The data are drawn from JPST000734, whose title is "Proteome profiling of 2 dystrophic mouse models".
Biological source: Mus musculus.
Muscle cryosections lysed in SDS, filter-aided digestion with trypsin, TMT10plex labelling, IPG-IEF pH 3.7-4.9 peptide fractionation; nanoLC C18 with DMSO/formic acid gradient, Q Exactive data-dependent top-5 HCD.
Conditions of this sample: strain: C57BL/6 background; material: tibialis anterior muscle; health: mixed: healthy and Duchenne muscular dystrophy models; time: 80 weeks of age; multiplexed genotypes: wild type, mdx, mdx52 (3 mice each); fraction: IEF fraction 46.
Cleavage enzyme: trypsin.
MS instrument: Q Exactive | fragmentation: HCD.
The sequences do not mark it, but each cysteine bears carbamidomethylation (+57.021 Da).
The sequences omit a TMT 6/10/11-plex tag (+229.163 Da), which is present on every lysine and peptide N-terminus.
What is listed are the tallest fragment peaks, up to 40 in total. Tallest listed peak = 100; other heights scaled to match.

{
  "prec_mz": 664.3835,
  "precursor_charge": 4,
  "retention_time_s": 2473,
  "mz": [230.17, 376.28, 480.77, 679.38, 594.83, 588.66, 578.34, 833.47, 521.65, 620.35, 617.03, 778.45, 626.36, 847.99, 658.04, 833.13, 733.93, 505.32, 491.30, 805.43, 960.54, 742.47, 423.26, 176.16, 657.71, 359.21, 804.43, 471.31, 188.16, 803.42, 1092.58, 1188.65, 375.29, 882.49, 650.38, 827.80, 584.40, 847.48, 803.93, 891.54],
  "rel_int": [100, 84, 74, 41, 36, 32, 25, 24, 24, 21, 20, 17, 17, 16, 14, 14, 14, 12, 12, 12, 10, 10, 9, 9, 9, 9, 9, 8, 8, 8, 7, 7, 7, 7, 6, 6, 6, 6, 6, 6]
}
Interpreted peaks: 230.17 is tag ion, 359.21 is b(1), 376.28 is y(1), 423.26 is b(3)(2+), 480.77 is b(4)(2+), 491.30 is y(2), 578.34 is y(3), 588.66 is b(8)(3+), 594.83 is b(6)(2+), 626.36 is b(9)(3+), 679.38 is y(4), 733.93 is y(8)(2+), 778.45 is y(5), 847.99 is y(10)(2+), 882.49 is b(8)(2+), 891.54 is y(6), 960.54 is b(4), 1092.58 is y(7)-NH3, 1188.65 is b(6)
Peptide: EKEDLDKW[Dioxidation]IVTSDK
Posterior probability: 90%
Calculated mass: 2653.4986 Da
Mass error: +2.4 ppm
Backbone bonds with an ion: 10 of 13
Protein: Complex I intermediate-associated protein 30, mitochondrial (Ndufaf1, Q9CWX2)
Residues: 130-143